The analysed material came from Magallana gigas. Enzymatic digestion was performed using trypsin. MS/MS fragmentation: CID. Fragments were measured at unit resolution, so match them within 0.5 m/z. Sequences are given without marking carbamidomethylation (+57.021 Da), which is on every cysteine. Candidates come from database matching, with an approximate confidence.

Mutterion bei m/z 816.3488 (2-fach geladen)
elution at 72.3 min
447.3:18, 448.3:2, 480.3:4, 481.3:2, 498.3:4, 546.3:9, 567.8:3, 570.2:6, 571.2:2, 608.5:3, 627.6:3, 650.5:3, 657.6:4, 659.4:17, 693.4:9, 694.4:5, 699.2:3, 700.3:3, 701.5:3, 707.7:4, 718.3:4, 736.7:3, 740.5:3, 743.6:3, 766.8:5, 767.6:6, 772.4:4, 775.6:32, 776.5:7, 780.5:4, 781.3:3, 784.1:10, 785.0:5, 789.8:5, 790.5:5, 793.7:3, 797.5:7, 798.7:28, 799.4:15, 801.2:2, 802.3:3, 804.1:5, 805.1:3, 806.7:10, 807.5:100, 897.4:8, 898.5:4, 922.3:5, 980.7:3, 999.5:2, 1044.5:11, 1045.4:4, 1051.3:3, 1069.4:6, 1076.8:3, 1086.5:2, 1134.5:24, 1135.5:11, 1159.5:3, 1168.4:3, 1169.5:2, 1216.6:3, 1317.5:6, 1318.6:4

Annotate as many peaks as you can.
447.3: y4+
546.3: y5+ +V
693.4: y6+ +M[+15.9949]
897.4: y8+ +GF
1044.5: y9+ +M[+15.9949]
1159.5: y10+ +D
1216.6: y11+ +G
1317.5: y12+ +T
659.4: y12++
1086.5: b9+
570.2: b5-H2O+
718.3: b6-NH3+
922.3: b8-NH3+
1069.4: b9-NH3+
1168.4: b10-NH3+
807.5: precursor-H2O++
448.3: y4+ iso1
694.4: y6+ iso1
898.5: y8+ iso1
1045.4: y9+ iso1
1169.5: b10-NH3+ iso1
1318.6: y12+ iso1

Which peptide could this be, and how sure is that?
QWTGDM[+15.9949]GFM[+15.9949]VGTNR
Probability: 99%

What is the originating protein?
Mammalian ependymin-related protein 1 (A0A8W8LRI1), residues 28 to 41.